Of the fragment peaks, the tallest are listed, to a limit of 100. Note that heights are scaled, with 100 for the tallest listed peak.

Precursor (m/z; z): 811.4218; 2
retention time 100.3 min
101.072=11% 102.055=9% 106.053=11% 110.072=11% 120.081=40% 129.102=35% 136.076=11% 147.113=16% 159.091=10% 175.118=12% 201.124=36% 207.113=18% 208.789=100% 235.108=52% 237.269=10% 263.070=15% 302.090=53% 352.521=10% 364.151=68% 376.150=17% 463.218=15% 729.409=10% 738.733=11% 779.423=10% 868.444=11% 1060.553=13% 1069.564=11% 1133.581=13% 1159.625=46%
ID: SFEVVDDIKEALEK [90%]
Chemical formula: C72H116N16O26
Calculated monoisotopic mass: 1620.8247 Da
Error: +2.7 ppm
Explained intensity: 45%
Backbone bonds with an ion: 5 of 13
Order not shown by the fragments: S1-F2, D6-E13
Annotated peaks:
147.113 y1
1060.553 y9
1159.625 y10
235.108 b2
364.151 b3
463.218 b4
129.102 y1-18
207.113 a2
102.055 immonium E
120.081 immonium F

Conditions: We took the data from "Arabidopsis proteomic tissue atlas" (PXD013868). Sample organism: Arabidopsis thaliana. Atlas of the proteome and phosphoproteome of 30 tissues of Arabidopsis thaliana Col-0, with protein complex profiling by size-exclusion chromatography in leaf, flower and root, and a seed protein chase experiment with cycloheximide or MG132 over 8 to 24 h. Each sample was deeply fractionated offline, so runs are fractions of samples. Sample conditions: strain: Columbia-0; genotype: wild type. Peptides were produced with trypsin as the protease. Instrument and fragmentation method: Q Exactive HF, HCD.